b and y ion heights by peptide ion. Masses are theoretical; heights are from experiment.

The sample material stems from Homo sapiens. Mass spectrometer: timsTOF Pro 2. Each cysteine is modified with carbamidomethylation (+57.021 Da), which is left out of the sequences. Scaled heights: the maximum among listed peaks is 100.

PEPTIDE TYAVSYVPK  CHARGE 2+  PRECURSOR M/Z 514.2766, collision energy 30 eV
mz[244.166]=61 (y2)|mz[265.118]=45 (b2)|mz[336.155]=47 (b3)|mz[343.234]=30 (y3)|mz[435.224]=78 (b4)|mz[506.297]=52 (y4)|mz[522.256]=46 (b5)|mz[593.329]=40 (y5)|mz[692.398]=51 (y6)|mz[763.435]=100 (y7)
mz[784.388]=24 (b7)|mz[881.440]=28 (b8)|mz[926.498]=43 (y8)

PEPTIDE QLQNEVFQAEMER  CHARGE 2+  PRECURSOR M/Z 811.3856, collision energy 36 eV
mz[242.150]=21 (b2)|mz[370.208]=36 (b3)|mz[435.202]=29 (y3)|mz[484.251]=26 (b4)|mz[564.245]=53 (y4)|mz[613.294]=28 (b5)|mz[635.282]=32 (y5)|mz[712.362]=50 (b6)|mz[763.340]=52 (y6)|mz[859.431]=40 (b7)
mz[910.409]=100 (y7)|mz[1009.477]=28 (y8)|mz[1058.526]=25 (b9)|mz[1138.520]=11 (y9)|mz[1187.569]=14 (b10)|mz[1252.563]=32 (y10)|mz[1380.621]=40 (y11)

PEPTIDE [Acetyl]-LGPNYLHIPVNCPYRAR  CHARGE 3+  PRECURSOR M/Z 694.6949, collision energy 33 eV
mz[565.320]=37 (y4)|mz[566.788]=34 (y9++)|mz[623.330]=67 (y10++)|mz[630.840]=100 (b11++)|mz[662.373]=51 (y5)|mz[700.366]=86 (b6)|mz[710.856]=99 (b12++)|mz[759.382]=41 (b13++)|mz[822.404]=39 (y6)|mz[829.933]=45 (y13++)
mz[886.954]=33 (y14++)|mz[954.483]=7 (b16++)|mz[1035.515]=8 (y8)|mz[1047.562]=30 (b9)|mz[1245.652]=26 (y10)|mz[1420.704]=9 (b12)|mz[1658.858]=7 (y13)

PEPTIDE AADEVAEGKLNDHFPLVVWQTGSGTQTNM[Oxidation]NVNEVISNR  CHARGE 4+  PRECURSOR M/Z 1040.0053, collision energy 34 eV
mz[289.162]=39 (y2)|mz[376.194]=80 (y3)|mz[387.151]=26 (b4)|mz[465.754]=53 (y8++)|mz[489.278]=71 (y4)|mz[522.775]=37 (y9++)|mz[588.346]=39 (y5)|mz[596.293]=59 (y10++)|mz[653.314]=100 (y11++)|mz[703.838]=23 (y12++)
mz[717.389]=27 (y6)|mz[749.352]=62 (b14++)|mz[767.868]=56 (y13++)|mz[831.432]=45 (y7)|mz[846.902]=37 (y15++)|mz[854.420]=15 (b16++)|mz[890.418]=40 (y16++)|mz[903.955]=34 (b17++)|mz[918.929]=15 (y17++)|mz[930.500]=29 (y8)
mz[953.489]=7 (b18++)|mz[1033.482]=54 (y19++)|mz[1044.543]=20 (y9)|mz[1046.529]=45 (b19++)|mz[1110.558]=30 (b20++)|mz[1161.082]=33 (b21++)|mz[1176.056]=55 (y21++)|mz[1191.579]=12 (y10)|mz[1225.590]=31 (y22++)|mz[1233.108]=63 (b23++)
mz[1261.619]=35 (b24++)|mz[1305.622]=24 (y11)|mz[1312.143]=33 (b25++)|mz[1350.628]=15 (b13)|mz[1376.172]=37 (b26++)|mz[1426.696]=7 (b27++)

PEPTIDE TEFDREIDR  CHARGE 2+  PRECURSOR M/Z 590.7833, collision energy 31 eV
mz[231.098]=64 (b2)|mz[290.146]=55 (y2)|mz[378.166]=82 (b3)|mz[403.230]=43 (y3)|mz[532.273]=100 (y4)|mz[649.294]=28 (b5)|mz[688.374]=75 (y5)|mz[778.337]=58 (b6)|mz[803.401]=11 (y6)|mz[891.421]=62 (b7)
mz[1006.448]=88 (b8)|mz[1079.512]=25 (y8)

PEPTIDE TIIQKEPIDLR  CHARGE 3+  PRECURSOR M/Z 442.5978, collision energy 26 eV
mz[215.139]=36 (b2)|mz[288.203]=31 (y2)|mz[307.187]=45 (y5++)|mz[328.223]=36 (b3)|mz[403.230]=48 (y3)|mz[435.756]=74 (y7++)|mz[499.785]=46 (y8++)|mz[516.314]=26 (y4)|mz[556.327]=100 (y9++)|mz[612.869]=35 (y10++)
mz[613.367]=87 (y5)|mz[713.419]=22 (b6)|mz[742.409]=31 (y6)|mz[870.504]=43 (y7)|mz[998.563]=31 (y8)